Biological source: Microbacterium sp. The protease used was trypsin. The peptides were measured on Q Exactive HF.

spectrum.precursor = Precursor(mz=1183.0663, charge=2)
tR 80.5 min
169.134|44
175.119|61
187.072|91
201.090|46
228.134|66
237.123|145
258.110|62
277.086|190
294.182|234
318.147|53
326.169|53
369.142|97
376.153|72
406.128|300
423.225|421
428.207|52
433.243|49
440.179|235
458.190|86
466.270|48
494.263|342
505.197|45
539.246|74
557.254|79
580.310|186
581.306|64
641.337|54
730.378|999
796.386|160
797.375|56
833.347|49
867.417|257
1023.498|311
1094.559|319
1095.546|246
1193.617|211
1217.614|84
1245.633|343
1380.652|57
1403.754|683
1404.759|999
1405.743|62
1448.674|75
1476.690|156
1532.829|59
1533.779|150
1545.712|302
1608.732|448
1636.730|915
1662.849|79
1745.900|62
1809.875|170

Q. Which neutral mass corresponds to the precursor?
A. 2364.118 Da, found by subtracting 1.00728 from the m/z and multiplying the difference by 2.

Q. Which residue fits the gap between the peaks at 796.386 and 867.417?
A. Measured gap 71.031 versus residue mass 71.037: a match to alanine (A).

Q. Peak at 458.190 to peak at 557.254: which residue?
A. The observed gap, 99.064, agrees with the residue mass of valine (V), 99.068.

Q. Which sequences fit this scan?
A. EAEGAVM(ox)EEPIVAGVATDFSQAK [99%]

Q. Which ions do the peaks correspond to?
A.
433.243  y4+
580.310  y5+
796.386  y7+
867.417  y8+
1023.498  y10+
1094.559  y11+
1193.617  y12+
1403.754  y14+
201.090  b2+
458.190  b5+
557.254  b6+
833.347  b8+
369.142  b4-H2O+
440.179  b5-H2O+
539.246  b6-H2O+
228.134  GAV internal
258.110  AEG internal
318.147  AVM(ox) internal
376.153  VM(ox)E internal
406.128  M(ox)EE internal
505.197  VM(ox)EE internal
1404.759  y14+ isotope